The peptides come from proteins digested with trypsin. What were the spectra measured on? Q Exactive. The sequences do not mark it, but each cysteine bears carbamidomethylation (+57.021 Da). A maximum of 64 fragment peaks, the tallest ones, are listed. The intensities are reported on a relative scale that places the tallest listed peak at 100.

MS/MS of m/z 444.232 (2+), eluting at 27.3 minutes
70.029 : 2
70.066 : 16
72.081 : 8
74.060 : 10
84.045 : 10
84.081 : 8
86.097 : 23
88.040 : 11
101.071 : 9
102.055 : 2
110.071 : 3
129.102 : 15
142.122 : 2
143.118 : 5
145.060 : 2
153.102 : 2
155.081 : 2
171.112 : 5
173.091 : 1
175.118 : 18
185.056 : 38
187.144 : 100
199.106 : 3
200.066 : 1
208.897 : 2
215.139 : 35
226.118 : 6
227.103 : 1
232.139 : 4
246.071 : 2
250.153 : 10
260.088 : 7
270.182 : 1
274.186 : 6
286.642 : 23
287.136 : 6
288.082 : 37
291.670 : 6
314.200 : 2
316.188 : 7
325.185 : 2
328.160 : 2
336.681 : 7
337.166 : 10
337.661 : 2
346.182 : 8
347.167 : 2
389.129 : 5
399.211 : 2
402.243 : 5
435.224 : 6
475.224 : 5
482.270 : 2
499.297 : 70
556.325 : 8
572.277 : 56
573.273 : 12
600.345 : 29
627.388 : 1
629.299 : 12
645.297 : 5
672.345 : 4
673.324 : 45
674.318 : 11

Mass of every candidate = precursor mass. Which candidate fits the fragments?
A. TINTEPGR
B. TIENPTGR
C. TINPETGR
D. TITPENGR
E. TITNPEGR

D, namely TITPENGR.

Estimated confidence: very strong, 99%
Fragment assignments: 175.118 -> y1 | 232.139 -> y2 | 346.182 -> y3 | 475.224 -> y4 | 572.277 -> y5 | 286.642 -> y5(2+) | 673.324 -> y6 | 337.166 -> y6(2+) | 215.139 -> b2 | 316.188 -> b3 | 328.160 -> y6-H2O(2+) | 74.060 -> a1 | 187.144 -> a2 | 435.224 -> precursor-H2O(2+) | 171.112 -> internal TP-CO | 199.106 -> internal TP | 227.103 -> internal PE | 70.066 -> imm. P | 84.045 -> imm. E-H2O | 86.097 -> imm. L/I | 102.055 -> imm. E